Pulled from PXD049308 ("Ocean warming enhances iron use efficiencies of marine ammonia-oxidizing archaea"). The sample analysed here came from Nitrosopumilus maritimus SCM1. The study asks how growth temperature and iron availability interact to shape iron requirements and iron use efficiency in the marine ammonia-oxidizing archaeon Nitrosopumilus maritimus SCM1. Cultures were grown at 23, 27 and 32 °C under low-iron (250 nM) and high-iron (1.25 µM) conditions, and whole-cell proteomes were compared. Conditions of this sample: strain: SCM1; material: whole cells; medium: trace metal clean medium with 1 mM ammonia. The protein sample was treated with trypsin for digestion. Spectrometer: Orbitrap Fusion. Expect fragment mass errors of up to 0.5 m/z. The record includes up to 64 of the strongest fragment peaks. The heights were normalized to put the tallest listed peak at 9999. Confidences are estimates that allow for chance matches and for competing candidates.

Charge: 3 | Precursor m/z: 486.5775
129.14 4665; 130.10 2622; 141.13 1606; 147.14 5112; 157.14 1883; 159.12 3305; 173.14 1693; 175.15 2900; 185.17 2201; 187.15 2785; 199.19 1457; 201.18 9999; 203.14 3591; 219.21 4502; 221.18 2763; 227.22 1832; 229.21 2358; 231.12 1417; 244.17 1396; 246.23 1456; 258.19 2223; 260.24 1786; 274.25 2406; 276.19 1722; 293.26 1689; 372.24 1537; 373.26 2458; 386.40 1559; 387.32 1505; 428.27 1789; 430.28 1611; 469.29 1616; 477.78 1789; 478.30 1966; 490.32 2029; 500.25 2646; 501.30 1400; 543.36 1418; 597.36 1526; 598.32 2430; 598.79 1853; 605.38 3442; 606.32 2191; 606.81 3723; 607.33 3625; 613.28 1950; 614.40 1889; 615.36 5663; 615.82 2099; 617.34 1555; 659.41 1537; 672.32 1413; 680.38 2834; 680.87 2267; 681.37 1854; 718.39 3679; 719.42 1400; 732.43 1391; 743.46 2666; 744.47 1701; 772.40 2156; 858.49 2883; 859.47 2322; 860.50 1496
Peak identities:
ion	m/z
y1+	147.14
y2+	260.24
y5+	615.36
b2+	244.17
b4+	428.27
b5+	543.36
y1-H2O+	129.14
y3-NH3+	372.24
y4-H2O+	500.25
y5-NH3+	598.32
y5-H2O+ or b6-NH3+	597.36
Putative IDs:
#1 KDLADADNPEELK (prob. 85%)
Matched intensity: 19%
Measured neutral mass: 1456.711 Da
Order not shown by the fragments: K1-D2, L3-A4, A6-N8, P9-E11